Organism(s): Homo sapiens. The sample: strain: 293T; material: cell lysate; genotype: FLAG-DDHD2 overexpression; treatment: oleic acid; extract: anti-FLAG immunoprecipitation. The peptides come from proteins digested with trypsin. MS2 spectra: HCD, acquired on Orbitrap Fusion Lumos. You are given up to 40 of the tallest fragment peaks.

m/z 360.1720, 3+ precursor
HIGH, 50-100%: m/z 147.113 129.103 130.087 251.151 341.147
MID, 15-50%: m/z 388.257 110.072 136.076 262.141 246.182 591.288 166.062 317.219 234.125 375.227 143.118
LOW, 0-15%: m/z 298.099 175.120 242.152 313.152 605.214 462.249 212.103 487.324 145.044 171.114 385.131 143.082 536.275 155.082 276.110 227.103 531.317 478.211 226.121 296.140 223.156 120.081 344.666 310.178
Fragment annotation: 147.113 is y1 | 129.103 is y1-H2O | 130.087 is y1-NH3 | 110.072 is immonium H | 136.076 is immonium Y | 262.141 is y2 | 375.227 is y3 | 605.214 is b5 | 385.131 is b3 | 531.317 is y5
Candidate sequences:
1) SC(cam)HYGVIDK (high, 99%)
Modifications: carbamidomethylation on C2
Chemical formula: C46H71N13O15S
Theoretical neutral mass: 1077.4913 Da
Explained intensity: 45%
Observed mass: 1077.494 Da
Order taken from the database: S1-H3
Likely interfering peptide: IHPGGEVAAVK (3+), giving 246.182 is y2 | 251.151 is b2 | 317.219 is y3 | 388.257 is y4 | 462.249 is b5 | 487.324 is y5 | 591.288 is b6